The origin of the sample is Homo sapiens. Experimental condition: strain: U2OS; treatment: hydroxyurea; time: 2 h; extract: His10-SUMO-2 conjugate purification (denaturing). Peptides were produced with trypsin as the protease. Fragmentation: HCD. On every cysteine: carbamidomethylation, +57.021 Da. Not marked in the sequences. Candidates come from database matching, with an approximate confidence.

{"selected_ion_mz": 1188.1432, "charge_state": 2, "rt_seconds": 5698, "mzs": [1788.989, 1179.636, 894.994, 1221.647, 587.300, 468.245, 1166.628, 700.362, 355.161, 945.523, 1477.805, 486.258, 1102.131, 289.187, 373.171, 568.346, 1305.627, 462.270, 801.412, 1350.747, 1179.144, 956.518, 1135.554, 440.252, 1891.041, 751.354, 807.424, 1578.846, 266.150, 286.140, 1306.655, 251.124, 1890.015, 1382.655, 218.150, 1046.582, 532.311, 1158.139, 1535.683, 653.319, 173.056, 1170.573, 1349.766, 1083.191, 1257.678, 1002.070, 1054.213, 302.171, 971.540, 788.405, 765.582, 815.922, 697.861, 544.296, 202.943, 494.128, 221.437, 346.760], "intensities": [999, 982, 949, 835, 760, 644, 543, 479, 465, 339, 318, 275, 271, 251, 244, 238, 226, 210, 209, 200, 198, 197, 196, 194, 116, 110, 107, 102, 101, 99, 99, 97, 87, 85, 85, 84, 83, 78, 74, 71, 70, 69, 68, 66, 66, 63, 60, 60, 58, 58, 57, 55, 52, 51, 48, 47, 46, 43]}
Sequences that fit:
1) [Carbamyl]-ELSLTPITGAKPSATGYLGSVAAK - 99%
Modifications: carbamylation on the N-terminus
Elemental formula: C105H175N27O35
Calculated mass: 2374.2744 Da
Bonds covered: 11 of 23
Species: Homo sapiens
Measured neutral mass: 2374.272 Da
Residues the ladder does not order: P6-I7, G9-K11, P12-L18, G19-V21, A23-K24
Peak identities:
mz,ion
173.056,b1
218.150,y2
286.140,b2
289.187,y3
302.171,int. SLT
355.161,b3-H2O
373.171,b3
440.252,int. PITGA
468.245,b4-H2O
486.258,b4
532.311,y6
568.346,int. PITGAK
587.300,b5
894.994,y19 2+
945.523,y20 2+
1002.070,y21 2+
1102.131,y23 2+
1179.144,precursor-H2O 2+
1179.636,precursor-NH3 2+
1221.647,y13
1477.805,y16
1578.846,y17
1788.989,y19
1890.015,y20